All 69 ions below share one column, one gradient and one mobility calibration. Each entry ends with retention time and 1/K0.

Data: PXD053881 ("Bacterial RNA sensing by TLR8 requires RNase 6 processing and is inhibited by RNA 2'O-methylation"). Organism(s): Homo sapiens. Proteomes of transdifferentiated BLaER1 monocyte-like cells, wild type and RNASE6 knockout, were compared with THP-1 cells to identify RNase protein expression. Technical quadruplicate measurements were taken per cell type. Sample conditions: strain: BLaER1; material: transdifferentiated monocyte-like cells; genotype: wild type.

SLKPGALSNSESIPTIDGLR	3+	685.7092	63.1	0.862
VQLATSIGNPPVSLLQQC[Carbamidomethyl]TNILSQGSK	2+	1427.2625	84.8	1.418
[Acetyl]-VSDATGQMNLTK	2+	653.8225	35.5	0.923
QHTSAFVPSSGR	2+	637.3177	10.2	0.922
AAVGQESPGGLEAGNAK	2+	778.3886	19.9	1.004
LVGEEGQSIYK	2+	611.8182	27.1	0.906
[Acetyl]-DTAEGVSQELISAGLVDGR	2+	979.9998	80.4	1.136
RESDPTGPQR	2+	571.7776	5.0	0.840
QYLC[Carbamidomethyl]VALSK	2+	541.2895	42.3	0.877
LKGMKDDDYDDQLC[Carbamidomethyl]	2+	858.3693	28.3	1.031
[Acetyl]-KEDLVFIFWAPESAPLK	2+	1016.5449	91.2	1.156
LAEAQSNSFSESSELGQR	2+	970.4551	36.6	1.105
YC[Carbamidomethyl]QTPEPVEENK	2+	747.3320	15.2	0.964
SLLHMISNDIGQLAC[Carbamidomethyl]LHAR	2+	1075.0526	83.6	1.232
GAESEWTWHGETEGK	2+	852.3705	33.3	1.075
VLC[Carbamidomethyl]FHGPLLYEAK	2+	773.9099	62.3	1.051
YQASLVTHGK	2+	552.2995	9.6	0.890
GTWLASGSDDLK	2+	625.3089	43.8	0.921
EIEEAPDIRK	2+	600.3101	15.7	0.884
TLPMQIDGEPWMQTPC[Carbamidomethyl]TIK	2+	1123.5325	79.9	1.256
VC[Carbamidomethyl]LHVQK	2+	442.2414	8.2	0.799
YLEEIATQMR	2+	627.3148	49.1	0.911
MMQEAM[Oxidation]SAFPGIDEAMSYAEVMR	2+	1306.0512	89.4	1.302
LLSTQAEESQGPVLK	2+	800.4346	38.6	1.037
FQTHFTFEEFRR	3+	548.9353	52.4	0.815
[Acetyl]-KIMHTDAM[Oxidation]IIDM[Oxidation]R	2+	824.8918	51.4	1.031
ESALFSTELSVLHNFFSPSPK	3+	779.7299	91.6	0.969
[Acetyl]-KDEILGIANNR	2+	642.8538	39.3	0.940
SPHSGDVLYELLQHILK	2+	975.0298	90.4	1.232
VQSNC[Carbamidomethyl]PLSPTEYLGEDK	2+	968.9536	57.2	1.117
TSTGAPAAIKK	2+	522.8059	6.5	0.853
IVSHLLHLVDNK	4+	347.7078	39.4	0.719
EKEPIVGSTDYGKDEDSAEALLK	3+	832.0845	55.8	0.959
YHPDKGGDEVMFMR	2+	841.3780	30.7	1.015
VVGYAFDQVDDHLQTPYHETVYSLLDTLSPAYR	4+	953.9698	87.7	0.987
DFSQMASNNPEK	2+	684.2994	27.6	0.930
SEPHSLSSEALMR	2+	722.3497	26.8	0.981
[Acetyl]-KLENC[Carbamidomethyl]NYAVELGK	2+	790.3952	41.1	1.037
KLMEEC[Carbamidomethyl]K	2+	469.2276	4.5	0.798
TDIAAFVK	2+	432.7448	43.8	0.772
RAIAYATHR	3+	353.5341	4.4	0.689
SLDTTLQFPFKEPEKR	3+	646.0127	60.6	0.890
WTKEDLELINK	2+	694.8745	45.8	0.975
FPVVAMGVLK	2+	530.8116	70.1	0.856
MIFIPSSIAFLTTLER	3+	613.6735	93.7	0.921
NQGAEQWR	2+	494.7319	9.3	0.797
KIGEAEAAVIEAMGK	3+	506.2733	57.5	0.823
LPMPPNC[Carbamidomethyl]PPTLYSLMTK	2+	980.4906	81.7	1.162
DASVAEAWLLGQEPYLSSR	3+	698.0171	86.8	0.854
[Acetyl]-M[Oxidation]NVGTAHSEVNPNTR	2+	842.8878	17.0	1.080
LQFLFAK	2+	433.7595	64.3	0.774
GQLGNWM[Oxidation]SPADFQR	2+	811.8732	57.4	1.019
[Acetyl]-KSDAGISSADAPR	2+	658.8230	8.3	0.941
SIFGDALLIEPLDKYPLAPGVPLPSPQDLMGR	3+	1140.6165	93.9	1.107
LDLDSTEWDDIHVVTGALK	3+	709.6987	82.3	0.918
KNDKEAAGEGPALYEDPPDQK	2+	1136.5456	20.8	1.196
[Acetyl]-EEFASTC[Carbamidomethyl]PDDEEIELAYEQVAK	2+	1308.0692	84.3	1.274
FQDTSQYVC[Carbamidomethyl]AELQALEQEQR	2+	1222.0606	82.5	1.262
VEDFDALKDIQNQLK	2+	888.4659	72.0	1.158
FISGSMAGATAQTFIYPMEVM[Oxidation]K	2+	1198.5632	79.4	1.261
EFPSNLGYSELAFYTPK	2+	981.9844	82.4	1.147
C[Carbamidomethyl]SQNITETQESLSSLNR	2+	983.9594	43.3	1.125
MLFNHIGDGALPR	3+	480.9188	56.4	0.800
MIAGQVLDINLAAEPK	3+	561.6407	75.4	0.862
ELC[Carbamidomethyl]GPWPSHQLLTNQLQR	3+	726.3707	65.9	0.896
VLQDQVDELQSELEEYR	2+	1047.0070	80.3	1.173
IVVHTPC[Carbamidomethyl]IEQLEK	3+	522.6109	50.2	0.789
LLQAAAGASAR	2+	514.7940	13.9	0.855
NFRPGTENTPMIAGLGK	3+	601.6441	49.2	0.777